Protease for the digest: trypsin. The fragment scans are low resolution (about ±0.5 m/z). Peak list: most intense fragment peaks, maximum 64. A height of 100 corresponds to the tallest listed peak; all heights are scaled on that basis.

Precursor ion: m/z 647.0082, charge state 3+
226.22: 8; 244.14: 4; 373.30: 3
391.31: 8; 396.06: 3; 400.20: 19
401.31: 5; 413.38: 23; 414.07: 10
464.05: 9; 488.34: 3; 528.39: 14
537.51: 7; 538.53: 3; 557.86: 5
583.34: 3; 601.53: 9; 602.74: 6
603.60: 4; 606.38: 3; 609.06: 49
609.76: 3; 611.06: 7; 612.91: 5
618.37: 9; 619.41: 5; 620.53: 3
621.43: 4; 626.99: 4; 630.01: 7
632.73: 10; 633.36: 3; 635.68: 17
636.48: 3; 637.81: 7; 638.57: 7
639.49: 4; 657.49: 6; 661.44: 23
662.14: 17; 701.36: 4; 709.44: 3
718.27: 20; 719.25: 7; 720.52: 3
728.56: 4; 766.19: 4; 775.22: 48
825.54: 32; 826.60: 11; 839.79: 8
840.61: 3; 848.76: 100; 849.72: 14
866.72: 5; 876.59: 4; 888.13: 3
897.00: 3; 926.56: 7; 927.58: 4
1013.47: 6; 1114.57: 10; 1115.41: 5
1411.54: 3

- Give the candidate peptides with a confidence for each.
  1. DKFNITFFTPAEKPGAR, 0.99

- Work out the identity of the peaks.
  y4+ 400.20; y5+ 528.39; y6+ 657.49; y7+ 728.56; y8+ 825.54; y8++ 413.38; y9+ 926.56; y9++ 464.05; y10++ 537.51; y11++ 611.06; y12++ 661.44; y13++ 718.27; y14++ 775.22; y15++ 848.76; y16+++ 609.06; b2+ 244.14; b3+ 391.31; b5+ 618.37; b8+ 1013.47; b9+ 1114.57; b9++ 557.86; b10++ 606.38; b2-H2O+ 226.22; b3-H2O+ 373.30; b4-NH3+ 488.34; b6-H2O+ 701.36; b11-H2O++ 632.73; y15-H2O++ or y15-NH3++ 839.79; y4+ isotope 401.31; b5+ isotope 619.41; y8+ isotope 826.60; y9+ isotope 927.58; b9+ isotope 1115.41

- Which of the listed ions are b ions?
  b2, b3, b5, b8, b9 and b10.

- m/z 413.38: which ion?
  Peak at m/z 413.38, assigned y8++: the last 8 residues (PAEKPGAR), charge 2+.